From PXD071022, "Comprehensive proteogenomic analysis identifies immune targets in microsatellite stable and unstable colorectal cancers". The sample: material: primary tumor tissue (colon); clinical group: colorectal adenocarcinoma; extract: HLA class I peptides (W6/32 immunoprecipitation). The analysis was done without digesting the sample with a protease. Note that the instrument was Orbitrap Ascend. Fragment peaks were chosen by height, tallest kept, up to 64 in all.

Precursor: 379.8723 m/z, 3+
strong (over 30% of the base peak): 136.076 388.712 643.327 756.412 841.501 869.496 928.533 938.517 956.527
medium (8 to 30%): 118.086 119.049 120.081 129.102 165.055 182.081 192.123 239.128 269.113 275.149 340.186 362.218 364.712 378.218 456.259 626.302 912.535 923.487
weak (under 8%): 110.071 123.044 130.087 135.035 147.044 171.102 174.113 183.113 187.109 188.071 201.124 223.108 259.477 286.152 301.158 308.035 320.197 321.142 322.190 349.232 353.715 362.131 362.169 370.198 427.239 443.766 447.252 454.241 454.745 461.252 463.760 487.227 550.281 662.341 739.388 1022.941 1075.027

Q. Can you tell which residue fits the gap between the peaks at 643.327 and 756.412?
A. A residue mass of 113.084, that of leucine or isoleucine (L/I), matches the observed gap of 113.085.

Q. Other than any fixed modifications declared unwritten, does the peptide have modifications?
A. No.

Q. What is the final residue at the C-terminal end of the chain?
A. Y, tyrosine.

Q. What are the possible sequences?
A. RENSRLLSY
Match probability: 99%

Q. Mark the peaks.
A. {"136.076": "Imm-Y", "182.081": "y1", "183.113": "internal LS-H2O", "201.124": "internal LS", "269.113": "y2", "286.152": "b2", "370.198": "b6-NH3²⁺", "487.227": "b4", "626.302": "b5-NH3", "643.327": "b5", "739.388": "b6-NH3", "756.412": "b6", "841.501": "a7", "869.496": "b7", "928.533": "a8", "938.517": "b8-H2O", "956.527": "b8"}

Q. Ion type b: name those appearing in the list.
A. b2, b4, b5, b6, b7 and b8.

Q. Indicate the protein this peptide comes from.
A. Calcium-binding and coiled-coil domain-containing protein 2 (CALCOCO2, Q13137), residues 340 to 348.